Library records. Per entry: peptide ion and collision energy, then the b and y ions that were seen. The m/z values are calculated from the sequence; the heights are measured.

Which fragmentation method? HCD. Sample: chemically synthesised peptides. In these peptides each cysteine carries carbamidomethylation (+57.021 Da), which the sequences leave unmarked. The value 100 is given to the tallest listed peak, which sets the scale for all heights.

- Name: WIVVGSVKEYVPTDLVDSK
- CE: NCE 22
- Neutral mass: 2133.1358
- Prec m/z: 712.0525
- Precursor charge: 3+
m/z|I(rel)|label
917.993|100|y17++
874.452|89|y8+
437.729|84|y8++
300.171|47|b2+
868.459|38|y16++
818.925|26|y15++
630.853|25|b11++
399.239|24|b3+
1260.699|22|b11+
581.319|17|b10++
1161.630|12|b10+
974.536|9|y18++
498.307|9|b4+
234.145|7|y2+
487.264|5|y9++
998.567|4|b9+
790.414|4|y14++
777.399|4|y7+
973.520|4|y9+
741.429|3|b7+
499.787|3|b9++
676.351|2|y6+
561.324|2|y5+
349.172|2|y3+
697.364|2|y12++
555.329|2|b5+
1136.583|2|y10+
642.361|1|b6+
1265.626|1|y11+
787.417|1|b14++
679.379|1|b12++
746.898|1|y13++
951.006|1|b17++
448.240|1|y4+
729.903|1|b13++
568.795|1|y10++
994.522|1|b18++
893.493|1|b16++
147.113|1|y1+
435.266|1|b8++

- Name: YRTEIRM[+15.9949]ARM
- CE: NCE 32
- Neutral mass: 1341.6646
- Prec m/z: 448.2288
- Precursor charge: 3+
m/z|I(rel)|label
550.262|100|b4+
150.058|47|y1+
421.219|44|b3+
397.212|28|y6++
377.197|19|y3+
410.227|11|b6++
512.257|10|y8++
663.346|10|b5+
819.447|9|b6+
320.172|6|b2+
524.232|5|y4+
519.263|4|b8++
275.635|3|b4++

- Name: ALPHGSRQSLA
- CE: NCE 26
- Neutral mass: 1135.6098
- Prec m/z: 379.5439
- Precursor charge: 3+
m/z|I(rel)|label
476.752|100|y9++
428.225|87|y8++
467.746|74|b9++
718.384|71|y7+
418.230|44|y4+
185.128|24|b2+
719.395|19|b7+
855.443|14|y8+
661.363|6|y6+
524.288|6|b10++
424.230|4|b8++
533.294|4|y10++
203.139|2|y2+
934.485|2|b9+
574.331|1|y5+
360.201|1|b7++

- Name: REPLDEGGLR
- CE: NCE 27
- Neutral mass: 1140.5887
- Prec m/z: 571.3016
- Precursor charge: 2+
m/z|I(rel)|label
531.289|100|y5+
611.315|98|b5+
402.246|30|y4+
856.452|25|y8+
286.151|24|b2+
740.357|22|b6+
175.119|18|y1+
967.484|15|b9+
985.495|15|y9+
854.400|11|b8+
428.730|4|y8++
797.379|3|b7+
646.315|3|y6+
496.288|3|b4+
427.704|2|b8++

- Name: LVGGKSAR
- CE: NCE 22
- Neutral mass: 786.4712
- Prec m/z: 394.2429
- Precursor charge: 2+
m/z|I(rel)|label
175.119|100|y1+
613.367|57|b7+
288.167|53|y6++
337.701|53|y7++
575.326|37|y6+
674.394|32|y7+
246.156|32|y2+
333.188|31|y3+
259.656|14|y5++

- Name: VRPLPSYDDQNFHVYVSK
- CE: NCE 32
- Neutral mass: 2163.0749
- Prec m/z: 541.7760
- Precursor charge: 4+
m/z|I(rel)|label
466.314|100|b4+
676.318|39|y11++
650.398|34|b6+
234.145|28|y2+
618.804|18|y10++
496.277|18|y4+
757.849|13|y12++
732.404|12|y6+
282.187|12|b5++
801.365|11|y13++
256.177|10|b2+
595.345|10|y5+
147.113|10|y1+
333.213|9|y3+
879.472|6|y7+
993.515|6|y8+
566.930|6|y14+++
561.291|4|y9++
325.703|4|b6++
353.230|4|b3+
849.892|3|y14++
366.706|2|y6++
813.462|2|b7+
505.569|1|y12+++
1236.601|1|y10+
1121.574|1|y9+
233.660|1|b4++
586.291|1|b10++
928.489|1|b8+
522.261|1|b9++
412.872|1|y10+++
1514.691|1|y12+
298.176|1|y5++
464.748|1|b8++

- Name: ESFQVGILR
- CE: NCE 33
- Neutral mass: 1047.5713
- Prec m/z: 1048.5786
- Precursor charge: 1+
m/z|I(rel)|label
175.119|100|y1+
919.536|61|y8+
492.209|46|b4+
648.299|30|b6+
591.277|23|b5+
761.383|18|b7+
288.203|16|y2+
458.309|13|y4+
832.504|10|y7+
364.150|9|b3+
557.377|9|y5+
685.436|6|y6+

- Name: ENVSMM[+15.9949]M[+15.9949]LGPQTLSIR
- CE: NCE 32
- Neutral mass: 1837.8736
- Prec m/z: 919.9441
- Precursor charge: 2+
m/z|I(rel)|label
871.500|100|y8+
244.093|66|b2+
175.119|55|y1+
814.478|49|y7+
984.584|43|y9+
288.203|32|y2+
375.235|31|y3+
589.367|18|y5+
1131.619|13|y10+
488.319|11|y4+
1278.654|11|y11+
1496.727|8|y13+
748.867|7|y13++
343.161|6|b3+

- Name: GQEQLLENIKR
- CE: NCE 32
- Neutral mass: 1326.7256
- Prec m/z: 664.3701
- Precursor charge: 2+
m/z|I(rel)|label
772.468|100|y6+
885.552|70|y7+
186.087|66|b2+
659.383|65|y5+
1142.653|44|y9+
1013.610|36|y8+
530.341|31|y4+
175.119|29|y1+
315.130|27|b3+
571.830|21|y9++
303.214|14|y2+
556.273|11|b5+
443.188|9|b4+
507.309|6|y8++
416.298|6|y3+
443.279|4|y7++
669.357|4|b6+
635.859|2|y10++
386.737|2|y6++
798.399|2|b7+
1025.526|1|b9+
912.442|1|b8+
1153.621|1|b10+